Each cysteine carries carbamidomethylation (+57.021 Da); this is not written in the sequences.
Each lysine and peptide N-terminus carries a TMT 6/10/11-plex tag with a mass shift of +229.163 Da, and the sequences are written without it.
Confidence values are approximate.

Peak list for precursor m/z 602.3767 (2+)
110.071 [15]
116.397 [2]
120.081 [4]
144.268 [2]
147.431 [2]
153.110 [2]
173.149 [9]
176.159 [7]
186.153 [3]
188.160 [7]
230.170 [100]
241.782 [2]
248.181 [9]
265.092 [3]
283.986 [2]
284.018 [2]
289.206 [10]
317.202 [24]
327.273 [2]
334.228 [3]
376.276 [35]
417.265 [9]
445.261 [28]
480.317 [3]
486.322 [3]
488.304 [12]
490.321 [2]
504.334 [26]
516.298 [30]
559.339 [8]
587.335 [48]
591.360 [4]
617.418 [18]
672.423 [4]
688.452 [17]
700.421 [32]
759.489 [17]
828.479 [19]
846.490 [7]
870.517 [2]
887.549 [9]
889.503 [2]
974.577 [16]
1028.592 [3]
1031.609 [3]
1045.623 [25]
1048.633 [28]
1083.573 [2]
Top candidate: SQAALQK (very strong, 99%)
Modified residues: only the fixed ones | Molecular formula: C47[13C]8H96N12[15N]2O15 | Matched intensity: 73% | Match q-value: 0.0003 | Measured neutral mass: 1202.739 Da | Stretches of unproven order: none
Matched peaks: [(230.170, "intact tag"), (289.206, "a1+"), (317.202, "b1+"), (376.276, "y1+"), (417.265, "a2+"), (445.261, "b2+"), (486.322, "y2-H2O+"), (488.304, "a3+"), (504.334, "y2+"), (516.298, "b3+"), (559.339, "a4+"), (587.335, "b4+"), (617.418, "y3+"), (672.423, "a5+"), (688.452, "y4+"), (700.421, "b5+"), (759.489, "y5+"), (828.479, "b6+"), (870.517, "y6-NH3+"), (887.549, "y6+")]

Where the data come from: This sample is of Homo sapiens origin. Lysate mix (HEK293, K-562, placenta, HepG2) incubated with kinobeads and inhibitor dose series (30 uM start, 5-fold dilution); TMT labelled, no offline fractionation, Orbitrap LC-MS/MS. Recorded for this sample: material: lysate mix of HEK293, K-562, HepG2 cells and placenta; method: kinobeads pull-down, TMT labelled. The proteins underwent trypsin digestion.